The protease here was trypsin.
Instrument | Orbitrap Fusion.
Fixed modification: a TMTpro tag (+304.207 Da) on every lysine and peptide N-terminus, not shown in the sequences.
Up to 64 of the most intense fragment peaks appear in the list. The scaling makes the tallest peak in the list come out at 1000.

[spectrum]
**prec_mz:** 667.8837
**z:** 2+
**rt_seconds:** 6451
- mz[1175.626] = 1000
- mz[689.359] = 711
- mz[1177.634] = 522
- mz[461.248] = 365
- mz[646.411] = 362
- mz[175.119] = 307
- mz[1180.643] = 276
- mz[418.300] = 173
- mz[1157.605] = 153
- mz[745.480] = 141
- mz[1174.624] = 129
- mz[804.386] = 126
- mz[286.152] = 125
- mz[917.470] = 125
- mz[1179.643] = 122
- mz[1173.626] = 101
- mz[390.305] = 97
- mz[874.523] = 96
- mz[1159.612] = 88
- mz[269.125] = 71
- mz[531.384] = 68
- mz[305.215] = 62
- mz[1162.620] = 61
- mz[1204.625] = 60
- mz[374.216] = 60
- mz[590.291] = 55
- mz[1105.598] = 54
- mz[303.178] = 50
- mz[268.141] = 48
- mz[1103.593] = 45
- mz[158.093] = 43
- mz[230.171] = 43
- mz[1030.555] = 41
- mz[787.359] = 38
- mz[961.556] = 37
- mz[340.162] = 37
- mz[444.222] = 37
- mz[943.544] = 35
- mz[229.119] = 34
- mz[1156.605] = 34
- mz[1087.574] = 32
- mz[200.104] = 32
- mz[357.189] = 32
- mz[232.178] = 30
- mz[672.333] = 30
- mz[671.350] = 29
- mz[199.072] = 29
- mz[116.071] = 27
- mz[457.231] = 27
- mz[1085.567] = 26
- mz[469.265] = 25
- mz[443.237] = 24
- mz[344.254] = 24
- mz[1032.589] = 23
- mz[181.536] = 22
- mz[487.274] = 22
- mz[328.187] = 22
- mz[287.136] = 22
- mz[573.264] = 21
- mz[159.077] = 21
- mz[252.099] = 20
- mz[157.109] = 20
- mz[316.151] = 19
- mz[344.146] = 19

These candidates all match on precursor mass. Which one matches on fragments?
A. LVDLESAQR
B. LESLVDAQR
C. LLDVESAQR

Select C (LLDVESAQR). The matched b and y ions number 11 for A, 7 for B and 15 for C.

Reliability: confident
Interpreted peaks: 175.119 [y1], 303.178 [y2], 374.216 [y3], 461.248 [y4], 590.291 [y5], 689.359 [y6], 804.386 [y7], 917.470 [y8], 418.300 [b1], 531.384 [b2], 646.411 [b3], 745.480 [b4], 874.523 [b5], 961.556 [b6], 1032.589 [b7], 157.109 [y1-H2O], 158.093 [y1-NH3], 286.152 [y2-NH3], 357.189 [y3-NH3], 443.237 [y4-H2O], 444.222 [y4-NH3], 573.264 [y5-NH3], 287.136 [y5-NH3++], 671.350 [y6-H2O], 672.333 [y6-NH3], 787.359 [y7-NH3], 943.544 [b6-H2O], 390.305 [a1], 159.077 [int(SA)], 200.104 [int(AQ)], 229.119 [int(LD)], 316.151 [int(VES)], 328.187 [int(LDV)], 344.146 [int(DVE)], 457.231 [int(LDVE)], 305.215 [tag ion]